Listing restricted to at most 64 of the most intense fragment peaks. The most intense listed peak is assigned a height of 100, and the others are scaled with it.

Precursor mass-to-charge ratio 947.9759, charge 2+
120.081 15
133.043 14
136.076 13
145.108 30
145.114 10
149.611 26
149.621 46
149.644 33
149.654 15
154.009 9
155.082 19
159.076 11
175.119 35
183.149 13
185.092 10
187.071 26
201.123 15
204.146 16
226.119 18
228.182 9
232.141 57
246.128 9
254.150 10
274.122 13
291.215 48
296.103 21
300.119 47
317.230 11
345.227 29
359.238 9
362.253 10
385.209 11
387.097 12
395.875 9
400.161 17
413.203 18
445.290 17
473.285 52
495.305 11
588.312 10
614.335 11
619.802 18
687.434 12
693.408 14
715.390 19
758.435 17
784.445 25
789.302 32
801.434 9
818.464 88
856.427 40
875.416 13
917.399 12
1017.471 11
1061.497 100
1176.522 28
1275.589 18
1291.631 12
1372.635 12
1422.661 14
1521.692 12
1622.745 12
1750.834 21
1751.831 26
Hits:
  (itraq4)-SIQFVDWC(cam)PTGFK(itraq4) with a sodium ion in place of a proton (+21.982 Da); the site is not settled, probability 0.90
Measured neutral mass: 1893.937 Da
Interpreted peaks: 120.081 immonium F, 133.043 immonium C(cam), 145.108 whole tag, 204.146 a1, 232.141 b1, 291.215 y1, 317.230 a2, 345.227 b2, 445.290 a3, 473.285 b3, 495.305 y3, 693.408 y5, 856.427 b6, 1176.522 y8, 1275.589 y9, 1422.661 y10

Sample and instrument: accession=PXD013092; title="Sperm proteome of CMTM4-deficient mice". Sampled organism(s): Mus musculus. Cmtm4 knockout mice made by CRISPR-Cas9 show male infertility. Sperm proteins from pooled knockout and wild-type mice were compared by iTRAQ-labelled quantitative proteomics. The sample: material: sperm; itraq mix: Cmtm4 knockout and wild type. Protease used: trypsin. Analysis was carried out on Q Exactive.